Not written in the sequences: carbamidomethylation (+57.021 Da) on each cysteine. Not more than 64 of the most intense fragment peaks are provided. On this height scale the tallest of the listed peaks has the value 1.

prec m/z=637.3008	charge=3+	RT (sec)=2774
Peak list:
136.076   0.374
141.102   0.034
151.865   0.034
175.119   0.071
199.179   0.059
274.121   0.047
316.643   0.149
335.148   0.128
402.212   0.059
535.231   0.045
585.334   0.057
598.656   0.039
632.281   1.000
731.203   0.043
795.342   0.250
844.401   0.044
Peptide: GTICK[GG]DLNVYPAECR
Reliability: good
Molecular formula: C79H128N24O27S2; Monoisotopic mass: 1908.8822 Da; Matched intensity: 85%; Bond coverage: 5 of 14; Protein's organism: Mus musculus; Order not fixed by the main ion series: G1-V9, A12-E13
Marked peaks:
* 632.28 = y5
* 136.08 = immonium Y
* 795.34 = y6
* 316.64 = y5^2
* 335.15 = y2
* 175.12 = y1
* 274.12 = internal-IC
* 535.23 = y4

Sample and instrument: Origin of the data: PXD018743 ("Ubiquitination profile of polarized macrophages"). Taxon: Mus musculus. Proteolysis: trypsin. Instrument: Q Exactive (fragmentation by HCD).